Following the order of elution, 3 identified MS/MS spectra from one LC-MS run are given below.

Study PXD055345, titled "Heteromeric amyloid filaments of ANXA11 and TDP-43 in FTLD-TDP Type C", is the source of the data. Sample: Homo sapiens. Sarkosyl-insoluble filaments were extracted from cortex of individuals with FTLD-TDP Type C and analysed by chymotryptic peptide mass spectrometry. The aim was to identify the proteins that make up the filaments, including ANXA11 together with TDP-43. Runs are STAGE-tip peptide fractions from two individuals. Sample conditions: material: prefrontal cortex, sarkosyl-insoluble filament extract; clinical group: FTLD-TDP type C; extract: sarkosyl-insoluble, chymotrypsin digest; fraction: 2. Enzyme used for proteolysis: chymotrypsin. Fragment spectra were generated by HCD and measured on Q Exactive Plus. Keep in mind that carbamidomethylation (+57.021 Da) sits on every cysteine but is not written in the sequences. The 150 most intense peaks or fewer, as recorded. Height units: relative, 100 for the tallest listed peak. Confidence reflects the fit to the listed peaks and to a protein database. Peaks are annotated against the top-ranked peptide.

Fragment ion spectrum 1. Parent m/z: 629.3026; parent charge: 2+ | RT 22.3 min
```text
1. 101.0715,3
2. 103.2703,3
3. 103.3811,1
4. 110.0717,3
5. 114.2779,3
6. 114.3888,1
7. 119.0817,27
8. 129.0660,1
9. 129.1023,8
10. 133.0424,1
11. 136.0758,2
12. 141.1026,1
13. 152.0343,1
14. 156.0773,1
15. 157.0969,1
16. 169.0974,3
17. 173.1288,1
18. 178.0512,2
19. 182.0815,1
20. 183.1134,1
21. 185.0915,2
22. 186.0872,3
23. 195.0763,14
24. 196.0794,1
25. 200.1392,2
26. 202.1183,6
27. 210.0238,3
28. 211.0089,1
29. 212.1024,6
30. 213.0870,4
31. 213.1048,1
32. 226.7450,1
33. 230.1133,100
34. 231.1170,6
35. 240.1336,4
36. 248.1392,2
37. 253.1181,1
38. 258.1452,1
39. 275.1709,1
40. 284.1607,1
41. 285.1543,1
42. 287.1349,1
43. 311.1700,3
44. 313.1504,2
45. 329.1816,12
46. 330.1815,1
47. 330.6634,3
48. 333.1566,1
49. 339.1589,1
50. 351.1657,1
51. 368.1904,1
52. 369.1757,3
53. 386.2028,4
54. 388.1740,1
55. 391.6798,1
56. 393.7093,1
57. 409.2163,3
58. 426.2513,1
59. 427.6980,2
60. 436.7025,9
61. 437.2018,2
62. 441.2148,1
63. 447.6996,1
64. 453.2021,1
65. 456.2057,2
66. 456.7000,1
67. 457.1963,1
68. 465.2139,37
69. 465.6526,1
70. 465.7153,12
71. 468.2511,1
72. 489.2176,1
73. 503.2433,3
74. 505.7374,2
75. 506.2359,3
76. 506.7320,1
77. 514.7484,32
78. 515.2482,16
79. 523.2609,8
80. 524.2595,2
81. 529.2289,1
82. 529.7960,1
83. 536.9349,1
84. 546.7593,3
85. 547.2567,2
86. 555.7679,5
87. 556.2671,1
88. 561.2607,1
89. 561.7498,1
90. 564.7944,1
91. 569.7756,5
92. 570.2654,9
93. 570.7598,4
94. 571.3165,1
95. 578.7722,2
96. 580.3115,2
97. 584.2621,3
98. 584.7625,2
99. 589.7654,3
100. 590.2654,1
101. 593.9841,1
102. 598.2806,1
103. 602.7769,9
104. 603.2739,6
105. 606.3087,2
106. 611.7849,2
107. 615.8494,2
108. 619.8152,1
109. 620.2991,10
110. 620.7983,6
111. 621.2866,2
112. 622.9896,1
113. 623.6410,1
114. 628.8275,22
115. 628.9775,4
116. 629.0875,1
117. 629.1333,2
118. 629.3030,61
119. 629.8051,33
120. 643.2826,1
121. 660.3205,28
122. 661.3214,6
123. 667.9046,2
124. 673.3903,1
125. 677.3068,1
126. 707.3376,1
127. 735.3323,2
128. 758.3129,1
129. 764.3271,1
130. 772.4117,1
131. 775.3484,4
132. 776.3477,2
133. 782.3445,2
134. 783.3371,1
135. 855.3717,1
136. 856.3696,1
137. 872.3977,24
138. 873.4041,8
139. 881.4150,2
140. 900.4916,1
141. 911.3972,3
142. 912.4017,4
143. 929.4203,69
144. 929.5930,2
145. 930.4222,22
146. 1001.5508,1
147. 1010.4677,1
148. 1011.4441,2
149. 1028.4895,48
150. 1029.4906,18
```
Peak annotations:
m/z 101.0715: imm(Q)
m/z 110.0717: imm(H)
m/z 129.1023: internal VG-CO
m/z 157.0969: internal VG
m/z 202.1183: a2+
m/z 212.1024: b2-H2O+
m/z 213.0870: b2-NH3+
m/z 213.1048: b2-H2O+ 13C
m/z 230.1133: b2+
m/z 231.1170: b2+ 13C
m/z 253.1181: y2+
m/z 285.1543: internal QVG
m/z 311.1700: b3-H2O+
m/z 329.1816: b3+
m/z 330.1815: b3+ 13C
m/z 330.6634: y5++
m/z 368.1904: b4-H2O+
m/z 369.1757: b4-NH3+
m/z 386.2028: b4+
m/z 388.1740: y6++
m/z 409.2163: y3+
m/z 427.6980: y7-H2O++
m/z 436.7025: y7++
m/z 437.2018: y7++ 13C
m/z 456.2057: y8-H2O++
m/z 456.7000: y8-NH3++
m/z 465.2139: y8++
m/z 465.7153: y8++ 13C
m/z 503.2433: b9++
m/z 505.7374: y9-H2O++
m/z 506.2359: y4-NH3+
m/z 514.7484: y9++
m/z 515.2482: y9++ 13C
m/z 523.2609: y4+
m/z 524.2595: y4+ 13C
m/z 546.7593: b10++
m/z 547.2567: b10++ 13C
m/z 569.7756: y10-H2O++
m/z 570.2654: y10-NH3++
m/z 578.7722: y10++
m/z 598.2806: b6+
m/z 620.2991: prec-H2O++
m/z 620.7983: prec-H2O++ 13C
m/z 629.3030: prec++
m/z 629.8051: prec++ 13C
m/z 660.3205: y5+
m/z 661.3214: y5+ 13C
m/z 735.3323: b7+
m/z 758.3129: y6-NH3+
m/z 775.3484: y6+
m/z 776.3477: y6+ 13C
m/z 855.3717: y7-NH3+
m/z 856.3696: y7-NH3+ 13C
m/z 872.3977: y7+
m/z 873.4041: y7+ 13C
m/z 912.4017: y8-NH3+
m/z 929.4203: y8+
m/z 930.4222: y8+ 13C
m/z 1010.4677: y9-H2O+
m/z 1028.4895: y9+
m/z 1029.4906: y9+ 13C
Putative IDs:
* TQVGPDHNRSF (0.99)
Elemental formula: C53H80N18O18; Calculated monoisotopic mass: 1256.5898 Da; Precursor error: +0.7 ppm; Source protein: ATP-dependent RNA helicase A (DHX9, Q08211); Residues whose order the peaks leave open: none

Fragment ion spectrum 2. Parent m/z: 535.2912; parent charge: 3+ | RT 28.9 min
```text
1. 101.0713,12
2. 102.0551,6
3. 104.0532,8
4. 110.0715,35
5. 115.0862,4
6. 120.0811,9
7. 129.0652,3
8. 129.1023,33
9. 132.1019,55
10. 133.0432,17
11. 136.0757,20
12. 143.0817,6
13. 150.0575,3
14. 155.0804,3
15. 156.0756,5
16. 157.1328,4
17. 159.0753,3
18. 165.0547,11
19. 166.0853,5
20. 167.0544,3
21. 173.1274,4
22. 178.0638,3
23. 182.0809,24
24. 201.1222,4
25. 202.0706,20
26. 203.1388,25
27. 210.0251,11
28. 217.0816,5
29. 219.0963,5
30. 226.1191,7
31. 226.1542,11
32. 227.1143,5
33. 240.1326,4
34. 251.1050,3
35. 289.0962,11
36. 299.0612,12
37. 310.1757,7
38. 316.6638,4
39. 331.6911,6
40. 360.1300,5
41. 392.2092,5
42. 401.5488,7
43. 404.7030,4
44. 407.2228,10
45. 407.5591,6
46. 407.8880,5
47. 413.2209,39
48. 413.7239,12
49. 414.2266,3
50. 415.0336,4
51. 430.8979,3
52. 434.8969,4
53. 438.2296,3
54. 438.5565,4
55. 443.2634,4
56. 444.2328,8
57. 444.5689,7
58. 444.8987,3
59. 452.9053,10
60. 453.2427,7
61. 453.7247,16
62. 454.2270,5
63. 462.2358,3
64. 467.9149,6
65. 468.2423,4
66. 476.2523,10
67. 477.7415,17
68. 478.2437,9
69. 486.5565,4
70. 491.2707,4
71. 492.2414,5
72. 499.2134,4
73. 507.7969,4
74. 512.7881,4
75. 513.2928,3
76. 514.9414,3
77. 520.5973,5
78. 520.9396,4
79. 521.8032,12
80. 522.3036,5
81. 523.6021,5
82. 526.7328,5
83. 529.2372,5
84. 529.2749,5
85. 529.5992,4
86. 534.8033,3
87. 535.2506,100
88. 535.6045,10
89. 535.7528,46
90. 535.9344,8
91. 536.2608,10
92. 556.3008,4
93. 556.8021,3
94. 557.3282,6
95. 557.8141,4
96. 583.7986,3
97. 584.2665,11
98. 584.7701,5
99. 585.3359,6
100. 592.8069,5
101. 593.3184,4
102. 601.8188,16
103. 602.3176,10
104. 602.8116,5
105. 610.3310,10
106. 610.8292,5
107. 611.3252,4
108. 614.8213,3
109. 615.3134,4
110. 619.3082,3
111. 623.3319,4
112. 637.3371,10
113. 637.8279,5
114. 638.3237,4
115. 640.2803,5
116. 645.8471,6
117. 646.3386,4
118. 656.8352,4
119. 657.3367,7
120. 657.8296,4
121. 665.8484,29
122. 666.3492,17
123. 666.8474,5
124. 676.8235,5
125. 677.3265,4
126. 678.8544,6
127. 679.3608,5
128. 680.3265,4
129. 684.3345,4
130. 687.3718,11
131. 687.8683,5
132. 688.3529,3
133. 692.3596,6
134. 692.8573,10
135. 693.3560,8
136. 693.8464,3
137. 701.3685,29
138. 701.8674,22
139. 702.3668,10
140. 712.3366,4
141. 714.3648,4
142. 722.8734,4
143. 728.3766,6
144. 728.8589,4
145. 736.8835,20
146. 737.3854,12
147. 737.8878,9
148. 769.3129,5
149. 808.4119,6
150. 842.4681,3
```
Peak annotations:
m/z 101.0713: imm(Q)
m/z 102.0551: imm(E)
m/z 132.1019: y1+
m/z 133.0432: imm(C(cam))
m/z 203.1388: y2+
m/z 227.1143: b2-NH3+
m/z 521.8032: b10++
m/z 522.3036: b10++ 13C
m/z 601.8188: b11++
m/z 602.3176: b11++ 13C
m/z 657.3367: b12-NH3++
m/z 665.8484: b12++
m/z 666.3492: b12++ 13C
m/z 666.8474: b12++ 13C2
m/z 692.3596: b13-H2O++
m/z 692.8573: b13-NH3++
m/z 693.3560: b13-NH3++ 13C
m/z 701.3685: b13++
m/z 701.8674: b13++ 13C
m/z 702.3668: b13++ 13C2
m/z 728.3766: b14-NH3++
m/z 736.8835: b14++
m/z 737.3854: b14++ 13C
m/z 737.8878: b14++ 13C2
Putative IDs:
* SRKAAAKESLCQAAL (0.90)
Elemental formula: C66H118N22O22S; Calculated monoisotopic mass: 1602.8512 Da; Precursor error: +0.4 ppm; Source protein: Methylcrotonoyl-CoA carboxylase subunit alpha, mitochondrial (MCCC1, Q96RQ3); Residues whose order the peaks leave open: S1-L10

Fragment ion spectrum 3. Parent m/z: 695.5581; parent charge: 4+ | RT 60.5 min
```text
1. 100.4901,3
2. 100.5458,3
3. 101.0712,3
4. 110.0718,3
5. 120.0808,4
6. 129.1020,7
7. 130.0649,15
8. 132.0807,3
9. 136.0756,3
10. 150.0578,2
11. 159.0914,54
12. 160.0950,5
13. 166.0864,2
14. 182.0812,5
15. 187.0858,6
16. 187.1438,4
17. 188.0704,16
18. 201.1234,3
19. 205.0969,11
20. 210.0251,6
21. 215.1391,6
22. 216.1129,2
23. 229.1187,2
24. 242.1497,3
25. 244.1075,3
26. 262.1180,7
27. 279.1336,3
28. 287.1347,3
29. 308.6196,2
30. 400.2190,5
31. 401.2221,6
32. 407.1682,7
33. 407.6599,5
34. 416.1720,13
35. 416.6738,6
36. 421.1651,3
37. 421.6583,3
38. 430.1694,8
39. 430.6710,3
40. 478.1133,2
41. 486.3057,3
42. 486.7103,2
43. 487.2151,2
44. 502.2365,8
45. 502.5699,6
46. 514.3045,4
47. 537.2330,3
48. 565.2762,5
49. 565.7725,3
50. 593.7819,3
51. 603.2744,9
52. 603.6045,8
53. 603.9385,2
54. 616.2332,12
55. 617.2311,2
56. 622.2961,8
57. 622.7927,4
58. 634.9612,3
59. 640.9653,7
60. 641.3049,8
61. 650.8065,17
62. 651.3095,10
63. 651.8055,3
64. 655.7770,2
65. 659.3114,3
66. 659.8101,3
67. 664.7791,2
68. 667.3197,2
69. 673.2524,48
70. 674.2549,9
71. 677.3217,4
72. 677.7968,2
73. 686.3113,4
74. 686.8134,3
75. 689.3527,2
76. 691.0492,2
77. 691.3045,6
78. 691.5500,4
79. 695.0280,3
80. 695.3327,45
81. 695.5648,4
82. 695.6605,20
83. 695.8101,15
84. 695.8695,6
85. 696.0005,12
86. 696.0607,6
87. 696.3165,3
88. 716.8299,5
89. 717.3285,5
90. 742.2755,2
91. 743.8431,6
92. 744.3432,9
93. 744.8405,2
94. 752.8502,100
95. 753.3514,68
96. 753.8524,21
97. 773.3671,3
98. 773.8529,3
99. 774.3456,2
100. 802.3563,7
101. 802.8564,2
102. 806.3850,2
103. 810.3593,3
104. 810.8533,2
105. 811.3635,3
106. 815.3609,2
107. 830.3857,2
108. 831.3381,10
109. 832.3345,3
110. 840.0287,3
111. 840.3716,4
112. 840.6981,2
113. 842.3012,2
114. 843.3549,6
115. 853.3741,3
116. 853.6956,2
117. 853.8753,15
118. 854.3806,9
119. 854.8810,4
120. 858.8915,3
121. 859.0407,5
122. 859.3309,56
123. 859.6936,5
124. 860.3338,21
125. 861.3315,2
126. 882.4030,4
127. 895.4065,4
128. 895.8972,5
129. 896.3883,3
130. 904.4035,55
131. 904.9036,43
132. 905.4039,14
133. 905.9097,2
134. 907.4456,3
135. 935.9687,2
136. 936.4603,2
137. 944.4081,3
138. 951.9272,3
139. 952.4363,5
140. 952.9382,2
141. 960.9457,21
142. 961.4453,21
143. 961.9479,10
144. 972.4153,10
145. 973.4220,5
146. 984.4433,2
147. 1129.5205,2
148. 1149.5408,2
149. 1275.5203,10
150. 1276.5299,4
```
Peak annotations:
m/z 101.0712: imm(Q)
m/z 159.0914: imm(W)
m/z 160.0950: imm(W) 13C
m/z 187.0858: y1-H2O+
m/z 187.1438: internal LT-CO
m/z 205.0969: y1+
m/z 215.1391: internal LT
m/z 244.1075: y2-H2O+
m/z 262.1180: y2+
m/z 308.6196: b5++
m/z 421.1651: b7-H2O++
m/z 421.6583: b7-NH3++
m/z 430.1694: b7++
m/z 430.6710: b7++ 13C
m/z 486.7103: b8++
m/z 487.2151: b8++ 13C
m/z 502.2365: y13+++
m/z 502.5699: y13+++ 13C
m/z 537.2330: b9++
m/z 603.2744: y16+++
m/z 603.6045: y16+++ 13C
m/z 603.9385: y16+++ 13C2
m/z 616.2332: b5+
m/z 617.2311: b5+ 13C
m/z 640.9653: y17+++
m/z 641.3049: y17+++ 13C
m/z 673.2524: b6+
m/z 674.2549: b6+ 13C
m/z 691.0492: prec-H2O++++
m/z 691.3045: prec-NH3++++
m/z 691.5500: prec-NH3++++ 13C
m/z 743.8431: y13-H2O++
m/z 744.3432: y13-NH3++
m/z 744.8405: y13-NH3++ 13C
m/z 752.8502: y13++
m/z 753.3514: y13++ 13C
m/z 753.8524: y13++ 13C2
m/z 810.3593: y14++
m/z 831.3381: a7+
m/z 832.3345: a7+ 13C
m/z 840.0287: b22+++
m/z 842.3012: b7-NH3+
m/z 853.8753: y15++
m/z 854.3806: y15++ 13C
m/z 854.8810: y15++ 13C2
m/z 859.0407: b23+++
m/z 859.3309: b7+
m/z 860.3338: b7+ 13C
m/z 861.3315: b7+ 13C2
m/z 895.4065: y16-H2O++
m/z 895.8972: y16-NH3++
m/z 904.4035: y16++
m/z 904.9036: y16++ 13C
m/z 905.4039: y16++ 13C2
m/z 905.9097: y16++ 13C3
m/z 952.4363: y17-NH3++
m/z 952.9382: y17-NH3++ 13C
m/z 960.9457: y17++
m/z 961.4453: y17++ 13C
m/z 961.9479: y17++ 13C2
m/z 972.4153: b8+
m/z 973.4220: b8+ 13C
m/z 1275.5203: b11+
m/z 1276.5299: b11+ 13C
Putative IDs:
* DRDNDGWLTSDPRKQCSKEDGGGW (0.90)
Elemental formula: C114H171N37O43S; Calculated monoisotopic mass: 2778.2052 Da; Precursor error: -0.7 ppm; Source protein: Fibrinogen beta chain (FGB, P02675); Residues whose order the peaks leave open: D1-D5, P12-G22